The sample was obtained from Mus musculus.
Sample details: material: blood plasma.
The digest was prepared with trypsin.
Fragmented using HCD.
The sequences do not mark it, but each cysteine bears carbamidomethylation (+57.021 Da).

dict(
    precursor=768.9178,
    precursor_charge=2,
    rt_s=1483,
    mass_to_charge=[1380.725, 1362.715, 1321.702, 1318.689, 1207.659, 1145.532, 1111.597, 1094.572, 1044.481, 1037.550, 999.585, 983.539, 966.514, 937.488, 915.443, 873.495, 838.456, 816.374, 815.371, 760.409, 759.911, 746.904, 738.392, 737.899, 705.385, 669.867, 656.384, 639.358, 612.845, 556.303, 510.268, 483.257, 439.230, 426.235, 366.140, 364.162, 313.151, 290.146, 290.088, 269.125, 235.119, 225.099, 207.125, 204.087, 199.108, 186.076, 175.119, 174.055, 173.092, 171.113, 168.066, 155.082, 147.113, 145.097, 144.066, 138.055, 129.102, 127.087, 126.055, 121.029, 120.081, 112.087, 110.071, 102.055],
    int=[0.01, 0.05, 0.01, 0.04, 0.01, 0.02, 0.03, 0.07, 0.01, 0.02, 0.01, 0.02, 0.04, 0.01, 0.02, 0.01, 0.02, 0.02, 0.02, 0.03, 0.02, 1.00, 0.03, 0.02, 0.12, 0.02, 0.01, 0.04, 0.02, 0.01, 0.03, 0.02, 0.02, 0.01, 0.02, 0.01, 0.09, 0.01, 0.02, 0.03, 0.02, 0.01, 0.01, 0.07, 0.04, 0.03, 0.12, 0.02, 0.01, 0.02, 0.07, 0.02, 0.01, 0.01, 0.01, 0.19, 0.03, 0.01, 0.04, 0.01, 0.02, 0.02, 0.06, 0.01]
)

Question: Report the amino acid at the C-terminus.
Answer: That is arginine (R).

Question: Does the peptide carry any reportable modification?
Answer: Yes. The peptide carries the following: an acetaldehyde adduct on the N-terminus.

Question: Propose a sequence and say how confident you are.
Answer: (+26)-TANLGAGAAQPLRDR
Match probability: 0.85

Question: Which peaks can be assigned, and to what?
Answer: 175.119 y1, 705.385 y14^2, 313.151 b3, 1094.572 y11-17, 1362.715 b14, 639.358 y5-17, 966.514 y9-17, 199.108 b2, 760.409 parent-17^2, 1111.597 y11, 838.456 y7-17, 759.911 parent-18^2, 171.113 a2, 1037.550 y10-17, 669.867 y13^2, 483.257 b5, 612.845 y12^2, 112.087 immonium R-17, 983.539 y9, 656.384 y5, 1207.659 y12-17, 1321.702 y13-17, 290.146 y2, 556.303 y11^2, 426.235 b4

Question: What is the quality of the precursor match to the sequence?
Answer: The mass error is +2.7 ppm, as the calculated m/z is 768.9157.